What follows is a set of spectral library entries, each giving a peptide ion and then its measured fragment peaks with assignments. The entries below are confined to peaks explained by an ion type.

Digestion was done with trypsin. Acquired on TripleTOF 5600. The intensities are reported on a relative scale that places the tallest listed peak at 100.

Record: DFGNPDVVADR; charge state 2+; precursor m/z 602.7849
771.398[100] = y7+
559.315[40] = y5+
235.109[33] = a2+
263.104[33] = b2+
942.464[22] = y9+
434.159[15] = b4+
674.354[15] = y6+
885.454[11] = y8+
P(correct): 99%